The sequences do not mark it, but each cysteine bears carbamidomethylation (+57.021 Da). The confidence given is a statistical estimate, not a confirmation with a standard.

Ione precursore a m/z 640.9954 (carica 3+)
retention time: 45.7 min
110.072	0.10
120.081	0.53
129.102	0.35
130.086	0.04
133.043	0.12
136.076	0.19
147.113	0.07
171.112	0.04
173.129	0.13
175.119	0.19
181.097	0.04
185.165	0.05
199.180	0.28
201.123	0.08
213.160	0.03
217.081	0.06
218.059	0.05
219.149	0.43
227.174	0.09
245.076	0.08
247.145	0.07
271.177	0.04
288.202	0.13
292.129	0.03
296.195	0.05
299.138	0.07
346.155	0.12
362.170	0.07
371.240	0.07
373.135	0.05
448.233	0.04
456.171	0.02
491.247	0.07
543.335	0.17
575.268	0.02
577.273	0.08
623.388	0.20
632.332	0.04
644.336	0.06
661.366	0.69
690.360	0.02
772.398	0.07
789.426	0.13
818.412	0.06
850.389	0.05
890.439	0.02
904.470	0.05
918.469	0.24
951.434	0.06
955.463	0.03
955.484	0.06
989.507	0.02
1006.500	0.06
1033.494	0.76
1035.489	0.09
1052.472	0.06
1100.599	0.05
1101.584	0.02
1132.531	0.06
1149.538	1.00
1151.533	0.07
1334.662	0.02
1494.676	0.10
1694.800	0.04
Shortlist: {"LISICGKPTTCIECIR": "99%"}
PTMs: only the fixed ones; Theoretical neutral mass: 1919.9631 Da; Explained intensity: 32%; Protein: Heterogeneous nuclear ribonucleoprotein K isoform X1 (LOC409007, A0A7M7GSW6); Precursor neutral mass: 1919.964 Da
Marked peaks:
110.072	0.10 <?>
120.081	0.53 <?>
129.102	0.35 <?>
130.086	0.04 <?>
133.043	0.12 <imm C(cam)>
136.076	0.19 <?>
147.113	0.07 <?>
171.112	0.04 <?>
173.129	0.13 <?>
175.119	0.19 <y1>
181.097	0.04 <?>
185.165	0.05 <?>
199.180	0.28 <a2>
201.123	0.08 <?>
213.160	0.03 <?>
217.081	0.06 <?>
218.059	0.05 <?>
219.149	0.43 <?>
227.174	0.09 <b2>
245.076	0.08 <?>
247.145	0.07 <?>
271.177	0.04 <y2-NH3>
288.202	0.13 <y2>
292.129	0.03 <?>
296.195	0.05 <b3-H2O>
299.138	0.07 <?>
346.155	0.12 <int CGK>
362.170	0.07 <?>
371.240	0.07 <?>
373.135	0.05 <?>
448.233	0.04 <y3>
456.171	0.02 <?>
491.247	0.07 <?>
543.335	0.17 <?>
575.268	0.02 <y9²⁺>
577.273	0.08 <y4>
623.388	0.20 <?>
632.332	0.04 <?>
644.336	0.06 <b6>
661.366	0.69 <?>
690.360	0.02 <y5>
772.398	0.07 <?>
789.426	0.13 <?>
818.412	0.06 <?>
850.389	0.05 <y6>
890.439	0.02 <?>
904.470	0.05 <?>
918.469	0.24 <?>
951.434	0.06 <y7>
955.463	0.03 <?>
955.484	0.06 <?>
989.507	0.02 <?>
1006.500	0.06 <?>
1033.494	0.76 <?>
1035.489	0.09 <?>
1052.472	0.06 <y8>
1100.599	0.05 <?>
1101.584	0.02 <?>
1132.531	0.06 <?>
1149.538	1.00 <y9>
1151.533	0.07 <?>
1334.662	0.02 <y11>
1494.676	0.10 <y12>
1694.800	0.04 <y14>

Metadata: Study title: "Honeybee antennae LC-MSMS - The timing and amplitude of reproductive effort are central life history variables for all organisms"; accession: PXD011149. The sample derives from Apis mellifera. The study asks why honey bees selected for royal jelly production raise far more queens, focusing on sensory differences in nurse bees. Antennal proteomes of nurse bees from unselected Italian bees and royal jelly bees (3 colonies each) were compared by label-free quantification. Protease for the digest: trypsin. For these measurements the instrument was Q Exactive.